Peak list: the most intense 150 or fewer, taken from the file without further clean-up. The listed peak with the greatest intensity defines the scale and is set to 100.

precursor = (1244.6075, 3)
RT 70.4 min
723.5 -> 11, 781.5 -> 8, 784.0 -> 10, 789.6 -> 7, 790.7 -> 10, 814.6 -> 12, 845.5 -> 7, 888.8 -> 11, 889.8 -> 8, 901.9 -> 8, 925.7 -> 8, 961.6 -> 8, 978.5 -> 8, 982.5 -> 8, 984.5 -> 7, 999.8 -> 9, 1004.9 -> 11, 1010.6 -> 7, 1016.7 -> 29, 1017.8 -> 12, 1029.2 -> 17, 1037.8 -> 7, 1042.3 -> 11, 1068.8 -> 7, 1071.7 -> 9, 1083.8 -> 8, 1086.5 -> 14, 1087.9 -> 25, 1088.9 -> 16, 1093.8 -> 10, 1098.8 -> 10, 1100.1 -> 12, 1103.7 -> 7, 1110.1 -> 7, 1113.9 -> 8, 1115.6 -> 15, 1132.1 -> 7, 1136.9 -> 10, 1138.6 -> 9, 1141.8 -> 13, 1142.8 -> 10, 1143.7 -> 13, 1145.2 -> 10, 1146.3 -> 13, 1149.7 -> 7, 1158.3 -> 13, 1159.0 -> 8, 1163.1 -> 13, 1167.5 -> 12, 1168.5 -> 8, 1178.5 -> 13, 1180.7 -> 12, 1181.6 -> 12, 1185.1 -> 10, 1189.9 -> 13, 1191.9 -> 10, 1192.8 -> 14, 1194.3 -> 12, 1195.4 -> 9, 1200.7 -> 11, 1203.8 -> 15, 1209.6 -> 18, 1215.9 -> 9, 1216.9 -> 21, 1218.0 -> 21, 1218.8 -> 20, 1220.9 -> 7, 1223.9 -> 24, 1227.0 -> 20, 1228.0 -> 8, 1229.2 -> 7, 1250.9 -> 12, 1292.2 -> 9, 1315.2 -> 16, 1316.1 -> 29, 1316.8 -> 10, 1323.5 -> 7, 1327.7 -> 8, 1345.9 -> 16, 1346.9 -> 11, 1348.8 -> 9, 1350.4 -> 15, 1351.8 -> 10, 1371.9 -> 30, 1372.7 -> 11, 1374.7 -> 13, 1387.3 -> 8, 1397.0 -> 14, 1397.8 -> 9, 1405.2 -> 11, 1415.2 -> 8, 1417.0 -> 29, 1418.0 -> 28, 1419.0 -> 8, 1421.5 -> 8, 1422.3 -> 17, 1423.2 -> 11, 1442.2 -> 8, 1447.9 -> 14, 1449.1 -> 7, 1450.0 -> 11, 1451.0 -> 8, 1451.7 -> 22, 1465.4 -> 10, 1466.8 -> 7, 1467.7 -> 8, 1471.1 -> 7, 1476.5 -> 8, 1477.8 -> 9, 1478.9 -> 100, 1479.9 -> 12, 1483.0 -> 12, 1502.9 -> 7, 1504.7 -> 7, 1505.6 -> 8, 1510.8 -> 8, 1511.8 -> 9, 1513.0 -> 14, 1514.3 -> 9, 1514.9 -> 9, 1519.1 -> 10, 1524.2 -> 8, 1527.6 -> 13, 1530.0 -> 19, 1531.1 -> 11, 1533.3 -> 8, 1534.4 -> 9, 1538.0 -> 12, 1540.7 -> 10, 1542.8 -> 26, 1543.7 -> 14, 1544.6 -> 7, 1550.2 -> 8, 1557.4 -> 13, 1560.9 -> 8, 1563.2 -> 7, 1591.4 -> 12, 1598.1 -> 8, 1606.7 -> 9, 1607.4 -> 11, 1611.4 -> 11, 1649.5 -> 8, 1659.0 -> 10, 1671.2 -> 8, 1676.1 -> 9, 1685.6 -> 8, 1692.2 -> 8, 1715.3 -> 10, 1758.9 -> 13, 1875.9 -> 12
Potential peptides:
* GMAEMQKGGVIMDVIN[+0.9840]AEQAKIAEEAGAVAVMALER (0.70)
* GMAEMQKGGVIMDVINAEQ[+0.9840]AKIAEEAGAVAVMALER (0.10)
The site of the modification is ambiguous.
Precursor neutral mass: 3730.801 Da
Ion assignments, taking the likeliest candidate:
789.6,y7
888.8,y8
889.8,y8 isotope
1016.7,y10
1017.8,y10 isotope
1087.9,y11
1088.9,y11 isotope
1192.8,y23 2+
1194.3,b23 2+
1216.9,y12
1316.1,y25 2+
1323.5,b25 2+
1345.9,y13
1346.9,y13 isotope
1348.8,b13
1371.9,y26 2+
1387.3,b27 2+
1417.0,y14
1418.0,y14 isotope
1447.9,b14
1449.1,b14 isotope
1478.9,y29 2+
1530.0,y15
1531.1,y15 isotope
1557.4,b31 2+
1560.9,b15
1649.5,b33-H2O 2+
1715.3,b34 2+

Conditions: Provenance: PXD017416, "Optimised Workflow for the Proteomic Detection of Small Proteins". Sample origin: Bacillus subtilis subsp. subtilis str. 168. Experimental condition: strain: 168 trp+; material: cells (intracellular proteins); extract: Arg-C digest; method: LTQ Orbitrap Elite, CID. Peptide fragmentation: CID. Fragments were measured at unit resolution, so match them within 0.5 m/z.